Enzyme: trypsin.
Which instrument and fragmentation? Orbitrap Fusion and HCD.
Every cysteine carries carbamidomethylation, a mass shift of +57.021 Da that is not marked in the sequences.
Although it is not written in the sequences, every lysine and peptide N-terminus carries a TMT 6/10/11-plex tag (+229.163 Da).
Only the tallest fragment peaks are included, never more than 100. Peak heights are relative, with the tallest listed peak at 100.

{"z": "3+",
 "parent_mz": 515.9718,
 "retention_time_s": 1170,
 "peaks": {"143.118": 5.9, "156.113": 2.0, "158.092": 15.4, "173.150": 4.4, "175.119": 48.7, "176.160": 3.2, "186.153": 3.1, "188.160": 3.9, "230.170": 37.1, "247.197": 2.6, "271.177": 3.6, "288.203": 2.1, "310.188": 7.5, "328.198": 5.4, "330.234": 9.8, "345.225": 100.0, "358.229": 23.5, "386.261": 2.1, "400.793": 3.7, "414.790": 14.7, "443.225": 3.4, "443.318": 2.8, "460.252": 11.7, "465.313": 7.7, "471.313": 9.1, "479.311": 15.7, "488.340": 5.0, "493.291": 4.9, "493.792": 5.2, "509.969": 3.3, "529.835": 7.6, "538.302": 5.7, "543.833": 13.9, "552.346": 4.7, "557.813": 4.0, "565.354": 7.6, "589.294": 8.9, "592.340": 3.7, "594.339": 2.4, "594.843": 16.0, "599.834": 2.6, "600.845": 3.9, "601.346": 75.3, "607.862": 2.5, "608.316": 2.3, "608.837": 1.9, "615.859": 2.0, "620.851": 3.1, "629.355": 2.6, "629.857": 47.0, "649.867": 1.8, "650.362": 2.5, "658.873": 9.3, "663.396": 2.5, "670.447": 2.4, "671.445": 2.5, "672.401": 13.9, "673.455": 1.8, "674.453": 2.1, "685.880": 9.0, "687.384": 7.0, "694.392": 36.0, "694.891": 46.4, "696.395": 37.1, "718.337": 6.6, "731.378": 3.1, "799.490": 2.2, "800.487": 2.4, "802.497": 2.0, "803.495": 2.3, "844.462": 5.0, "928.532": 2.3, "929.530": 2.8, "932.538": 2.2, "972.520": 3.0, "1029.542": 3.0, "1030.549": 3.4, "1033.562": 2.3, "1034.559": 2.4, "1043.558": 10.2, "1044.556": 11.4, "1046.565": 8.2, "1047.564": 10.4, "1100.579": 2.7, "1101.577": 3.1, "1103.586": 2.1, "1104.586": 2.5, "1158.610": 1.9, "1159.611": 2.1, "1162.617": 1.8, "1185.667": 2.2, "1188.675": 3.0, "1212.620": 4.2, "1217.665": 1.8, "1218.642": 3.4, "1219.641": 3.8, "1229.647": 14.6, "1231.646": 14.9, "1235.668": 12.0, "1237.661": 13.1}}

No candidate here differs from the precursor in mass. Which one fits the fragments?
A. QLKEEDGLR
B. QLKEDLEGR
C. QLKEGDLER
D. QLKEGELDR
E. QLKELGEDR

Answer: A
Looking at matched b and y ions, we get 16 for A, 10 for B, 10 for C, 10 for D and 10 for E.

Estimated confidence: 0.99
Peak annotations:
| m/z | ion |
|---|---|
| 175.12 | y1 |
| 288.20 | y2 |
| 345.23 | y3 |
| 460.25 | y4 |
| 589.29 | y5 |
| 718.34 | y6 |
| 538.30 | y7^2 |
| 1188.68 | y8 |
| 594.84 | y8^2 |
| 358.23 | b1 |
| 471.31 | b2 |
| 414.79 | b3^2 |
| 479.31 | b4^2 |
| 543.83 | b5^2 |
| 601.35 | b6^2 |
| 629.86 | b7^2 |
| 158.09 | y1-17 |
| 271.18 | y2-17 |
| 328.20 | y3-17 |
| 443.23 | y4-17 |
| 592.34 | b6-18^2 |
| 620.85 | b7-18^2 |
| 330.23 | a1 |
| 443.32 | a2 |
| 509.97 | parent-18^3 |
| 731.38 | internal KEED |
| 230.17 | whole tag |